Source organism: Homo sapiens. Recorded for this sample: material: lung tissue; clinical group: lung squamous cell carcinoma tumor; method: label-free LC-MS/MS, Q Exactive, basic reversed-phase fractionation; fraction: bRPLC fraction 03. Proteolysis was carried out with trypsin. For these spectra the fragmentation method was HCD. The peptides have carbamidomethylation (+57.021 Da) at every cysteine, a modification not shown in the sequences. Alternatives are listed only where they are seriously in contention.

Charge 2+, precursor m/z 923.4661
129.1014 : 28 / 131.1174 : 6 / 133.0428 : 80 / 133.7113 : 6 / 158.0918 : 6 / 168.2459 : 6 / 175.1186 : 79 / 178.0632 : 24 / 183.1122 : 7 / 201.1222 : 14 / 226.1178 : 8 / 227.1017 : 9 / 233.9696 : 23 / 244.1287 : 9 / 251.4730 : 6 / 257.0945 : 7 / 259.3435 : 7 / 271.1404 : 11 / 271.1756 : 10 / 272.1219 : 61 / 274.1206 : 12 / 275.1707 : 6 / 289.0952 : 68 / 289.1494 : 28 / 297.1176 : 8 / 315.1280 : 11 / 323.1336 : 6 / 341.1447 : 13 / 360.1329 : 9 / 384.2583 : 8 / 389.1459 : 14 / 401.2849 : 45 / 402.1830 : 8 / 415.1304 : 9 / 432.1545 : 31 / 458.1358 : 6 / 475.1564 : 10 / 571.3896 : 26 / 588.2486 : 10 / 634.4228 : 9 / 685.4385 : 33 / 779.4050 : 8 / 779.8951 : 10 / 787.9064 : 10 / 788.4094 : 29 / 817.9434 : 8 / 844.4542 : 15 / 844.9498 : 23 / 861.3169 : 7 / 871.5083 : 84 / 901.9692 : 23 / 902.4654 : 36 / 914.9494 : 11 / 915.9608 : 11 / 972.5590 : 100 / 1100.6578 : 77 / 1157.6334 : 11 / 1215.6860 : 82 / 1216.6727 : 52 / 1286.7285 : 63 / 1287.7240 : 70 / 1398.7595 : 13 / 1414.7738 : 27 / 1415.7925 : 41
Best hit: (+43.01)-DLCQADKTWNAVLLR
Est. probability: 0.99
PTMs: carbamylation on the N-terminus
Formula: C79H128N24O25S
Precursor mass error: -1.4 ppm
Residues whose order the peaks leave open: A11-V12
Fragment ions: [(175.1186, "y(1)"), (401.2849, "y(3)"), (571.3896, "y(5)"), (685.4385, "y(6)"), (871.5083, "y(7)"), (972.5590, "y(8)"), (1100.6578, "y(9)"), (1215.6860, "y(10)"), (1286.7285, "y(11)"), (1414.7738, "y(12)"), (787.9064, "y(13)^2"), (844.4542, "y(14)^2"), (272.1219, "b(2)"), (432.1545, "b(3)"), (158.0918, "y(1)-NH3"), (271.1756, "y(2)-NH3"), (384.2583, "y(3)-NH3"), (779.4050, "y(13)-NH3^2"), (244.1287, "a(2)"), (914.9494, "prec-NH3^2"), (274.1206, "internal LC"), (289.0952, "internal CQ"), (315.1280, "internal QAD"), (360.1329, "internal CQA"), (402.1830, "internal LCQ"), (475.1564, "internal CQAD"), (133.0428, "imm C(cam)"), (844.9498, "y(14)^2 iso1"), (1287.7240, "y(11) iso1")]